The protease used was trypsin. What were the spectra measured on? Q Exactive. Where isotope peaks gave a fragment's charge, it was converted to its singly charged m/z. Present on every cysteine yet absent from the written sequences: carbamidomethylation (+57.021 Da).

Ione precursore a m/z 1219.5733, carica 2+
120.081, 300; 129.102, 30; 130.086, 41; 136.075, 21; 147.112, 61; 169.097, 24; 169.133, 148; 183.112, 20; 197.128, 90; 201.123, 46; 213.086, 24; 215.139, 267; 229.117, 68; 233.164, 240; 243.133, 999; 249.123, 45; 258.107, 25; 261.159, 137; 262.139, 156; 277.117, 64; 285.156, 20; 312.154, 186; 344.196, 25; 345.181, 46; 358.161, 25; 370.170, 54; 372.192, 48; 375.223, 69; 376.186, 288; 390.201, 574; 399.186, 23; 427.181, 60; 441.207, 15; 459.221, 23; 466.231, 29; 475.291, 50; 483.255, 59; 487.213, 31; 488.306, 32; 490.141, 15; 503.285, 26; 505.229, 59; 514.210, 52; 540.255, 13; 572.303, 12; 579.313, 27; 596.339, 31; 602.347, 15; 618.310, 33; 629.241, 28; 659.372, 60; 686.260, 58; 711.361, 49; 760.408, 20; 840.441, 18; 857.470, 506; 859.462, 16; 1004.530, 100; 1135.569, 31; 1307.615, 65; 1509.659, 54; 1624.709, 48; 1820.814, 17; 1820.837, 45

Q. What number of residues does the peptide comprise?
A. It has 22 residues.

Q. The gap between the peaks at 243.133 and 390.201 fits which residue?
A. Observed difference: 147.068. Matching residue: phenylalanine (F). Residue mass: 147.068.

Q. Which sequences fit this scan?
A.
1) IEFIDPVDSDGDMFPTGNLIDK (0.99)

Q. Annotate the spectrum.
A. [(243.133, "b2"), (390.201, "b3"), (857.470, "y8"), (120.081, "immonium F"), (376.186, "internal FID"), (215.139, "a2"), (233.164, "internal FI-CO"), (312.154, "internal DPV"), (262.139, "y2"), (169.133, "internal PV-CO"), (261.159, "internal FI"), (1004.530, "y9"), (197.128, "internal PV"), (375.223, "y3"), (229.117, "internal ID"), (1307.615, "y12"), (277.117, "internal EF"), (147.112, "y1"), (427.181, "internal DPVD"), (659.372, "y6"), (505.229, "internal EFID"), (483.255, "internal PTGNL"), (370.170, "internal PTGN"), (514.210, "internal PVDSD"), (475.291, "a4"), (1624.709, "y15"), (372.192, "b3-H2O"), (201.123, "internal ID-CO"), (249.123, "internal EF-CO"), (1820.837, "y17"), (130.086, "y1-NH3"), (618.310, "b5"), (488.306, "y4"), (1135.569, "y10"), (596.339, "internal PTGNLI"), (129.102, "y1-H2O"), (503.285, "b4"), (213.086, "internal DP"), (399.186, "internal PVDS"), (285.156, "internal GNL"), (840.441, "y8-NH3"), (602.347, "y5")]

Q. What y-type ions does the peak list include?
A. y1, y2, y3, y4, y5, y6, y8, y9, y10, y12, y15 and y17.